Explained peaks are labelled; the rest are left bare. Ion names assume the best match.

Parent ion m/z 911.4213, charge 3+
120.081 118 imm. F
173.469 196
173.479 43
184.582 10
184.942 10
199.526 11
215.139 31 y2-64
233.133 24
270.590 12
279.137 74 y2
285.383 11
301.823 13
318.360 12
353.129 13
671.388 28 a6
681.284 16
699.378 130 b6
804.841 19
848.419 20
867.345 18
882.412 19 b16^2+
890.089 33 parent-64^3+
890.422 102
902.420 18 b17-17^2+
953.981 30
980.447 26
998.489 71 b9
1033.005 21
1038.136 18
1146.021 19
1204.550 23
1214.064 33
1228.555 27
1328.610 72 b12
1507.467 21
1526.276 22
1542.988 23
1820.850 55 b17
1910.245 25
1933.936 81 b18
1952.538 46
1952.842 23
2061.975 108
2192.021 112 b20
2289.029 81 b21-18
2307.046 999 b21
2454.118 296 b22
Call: SLDRNLPSDSQDLGQHGLEEDFM[Oxidation]L
Confidence in the match: 90%
PTMs: oxidation on M23; Elemental formula: C114H178N32O44S; Mass error: +0.9 ppm; Intensity explained: 69%; Bond coverage: 9 of 23; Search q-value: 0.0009; Protein: Serglycin (SRGN, P10124); Taxon: Homo sapiens; Measured neutral mass: 2731.242 Da

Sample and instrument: The biological material was derived from Homo sapiens. Recorded for this sample: material: B lymphoblastoid cells (EBV-transformed), HLA-DQ8 immunopurified peptides; extract: anti-HLA-DQ immunoaffinity, acid elution. Digestion protocol: none (no protease). The instrument used was Orbitrap Fusion.